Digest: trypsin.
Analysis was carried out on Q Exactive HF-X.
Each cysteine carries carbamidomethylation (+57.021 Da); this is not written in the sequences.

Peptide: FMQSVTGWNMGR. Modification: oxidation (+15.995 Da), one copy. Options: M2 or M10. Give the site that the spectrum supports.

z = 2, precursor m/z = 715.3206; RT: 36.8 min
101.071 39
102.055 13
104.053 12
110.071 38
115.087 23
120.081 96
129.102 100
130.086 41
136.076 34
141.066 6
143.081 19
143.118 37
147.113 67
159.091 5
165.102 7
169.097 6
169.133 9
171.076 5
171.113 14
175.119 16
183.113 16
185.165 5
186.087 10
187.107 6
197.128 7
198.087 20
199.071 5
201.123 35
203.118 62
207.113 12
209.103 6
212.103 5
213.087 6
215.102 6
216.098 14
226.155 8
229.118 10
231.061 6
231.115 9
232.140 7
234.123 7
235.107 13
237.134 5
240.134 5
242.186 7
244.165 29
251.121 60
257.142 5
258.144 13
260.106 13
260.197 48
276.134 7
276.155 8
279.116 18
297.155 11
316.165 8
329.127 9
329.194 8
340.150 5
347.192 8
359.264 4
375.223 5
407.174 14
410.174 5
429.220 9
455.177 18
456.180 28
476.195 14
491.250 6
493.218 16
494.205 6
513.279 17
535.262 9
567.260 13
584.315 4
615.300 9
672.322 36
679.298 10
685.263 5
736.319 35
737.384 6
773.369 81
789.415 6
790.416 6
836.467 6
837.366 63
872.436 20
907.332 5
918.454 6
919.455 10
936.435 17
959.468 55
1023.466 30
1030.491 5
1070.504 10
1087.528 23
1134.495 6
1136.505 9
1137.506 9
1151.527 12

y6 at 736.319, y7 at 837.366 and y9 at 1023.466 can be matched with the modification on M10, but not with it on M2. The modification is assigned to M10: FMQSVTGWNM(+15.99)GR.

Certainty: almost certain, 99%
Matched peaks: 101.071 [Q immonium], 104.053 [M immonium], 120.081 [F immonium], 159.091 [W immonium], 175.119 [y1], 232.140 [y2], 240.134 [int VTG-H2O], 251.121 [a2], 258.144 [int VTG], 279.116 [b2], 407.174 [b3], 429.220 [y4-CH4SO], 476.195 [b4-H2O], 493.218 [y4], 494.205 [b4], 567.260 [y10-H2O++], 615.300 [y5-CH4SO], 672.322 [y6-CH4SO], 679.298 [y5], 736.319 [y6], 773.369 [y7-CH4SO], 837.366 [y7], 872.436 [y8-CH4SO], 936.435 [y8], 959.468 [y9-CH4SO], 1023.466 [y9], 1087.528 [y10-CH4SO], 1134.495 [y10-NH3], 1151.527 [y10]